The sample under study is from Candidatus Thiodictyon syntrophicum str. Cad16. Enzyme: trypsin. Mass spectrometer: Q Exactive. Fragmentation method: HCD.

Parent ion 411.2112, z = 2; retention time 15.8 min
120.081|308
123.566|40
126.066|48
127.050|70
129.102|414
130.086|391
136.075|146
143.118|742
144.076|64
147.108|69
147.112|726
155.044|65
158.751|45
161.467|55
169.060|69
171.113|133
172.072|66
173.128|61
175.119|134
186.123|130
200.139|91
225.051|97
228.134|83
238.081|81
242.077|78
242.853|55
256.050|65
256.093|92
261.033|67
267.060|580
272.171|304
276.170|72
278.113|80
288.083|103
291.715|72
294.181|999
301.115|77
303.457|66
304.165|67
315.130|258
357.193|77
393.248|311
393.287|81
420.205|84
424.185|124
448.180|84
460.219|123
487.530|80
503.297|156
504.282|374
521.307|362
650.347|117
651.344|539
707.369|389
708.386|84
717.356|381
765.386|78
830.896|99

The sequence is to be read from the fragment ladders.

In neutral form, the 2+ precursor at m/z 411.2112 has a mass of 820.408 Da.

y series | from C-terminus | start H2O + H+ (19.018):
y1 147.112: +128.094 = K
y2 294.181: +147.069 = F
y3 393.248: +99.067 = V
y4 521.307: +128.059 = Q
y5 650.347: +129.040 = E
y6 707.369: +57.022 = G
Last y ion to whole peptide (MH+): 114.05 = N

b ladder, starting at 1.007 for a proton, read from the N-terminus:
b2 172.072: +171.065 = a gap that fits G + N (order open)
b3 301.115: +129.043 = E

The match is NGEQVFK (calculated mass 820.408 Da).

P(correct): 0.99
Assigned peaks: 147.112 [y1], 294.181 [y2], 393.248 [y3], 521.307 [y4], 650.347 [y5], 707.369 [y6], 172.072 [b2], 301.115 [b3], 129.102 [y1-18], 130.086 [y1-17], 276.170 [y2-18], 503.297 [y4-18], 504.282 [y4-17], 155.044 [b2-17], 144.076 [a2], 315.130 [int GEQ], 120.081 [Imm-F]